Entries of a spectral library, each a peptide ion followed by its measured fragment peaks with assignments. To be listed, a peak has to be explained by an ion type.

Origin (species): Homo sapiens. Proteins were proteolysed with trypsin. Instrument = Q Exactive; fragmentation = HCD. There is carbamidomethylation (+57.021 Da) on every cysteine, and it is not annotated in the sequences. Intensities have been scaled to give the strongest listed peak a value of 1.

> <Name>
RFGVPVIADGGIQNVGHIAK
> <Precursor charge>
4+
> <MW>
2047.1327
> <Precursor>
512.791
|Ion m/z|abundance|assignment|
|:---|:---|:---|
|147.113|0.136|y1|
|169.134|0.056|int VP-28|
|173.055|0.067|int DG|
|187.071|0.064|int AD|
|195.088|0.141|int GH|
|197.128|0.054|int VP|
|200.139|0.076|y2-18|
|218.149|0.165|y2|
|228.135|0.059|int GGI|
|230.077|0.153|int DGG|
|251.150|0.062|int HI|
|279.163|0.072|b5(2+)|
|294.155|0.070|int VGH|
|300.155|0.048|int IAD|
|301.114|0.067|int ADGG|
|308.171|0.112|int GHI|
|331.234|0.082|y3|
|343.161|0.050|int DGGI|
|344.167|0.065|b3-17|
|361.197|0.182|b3|
|408.197|0.073|int NVGH|
|425.234|0.055|y8-17(2+)|
|432.271|0.478|a4|
|460.266|1.000|b4|
|468.293|0.075|y4|
|525.314|0.205|y5|
|557.320|0.082|b5|
|624.380|0.085|y6|
|628.392|0.763|a6|
|656.386|0.681|b6|
|738.426|0.148|y7|
|741.474|0.126|a7|
|769.470|0.065|b7|
|849.458|0.145|y8-17|
|866.483|0.063|y8|
|1093.619|0.048|y11|
END
Confidence in the match: confident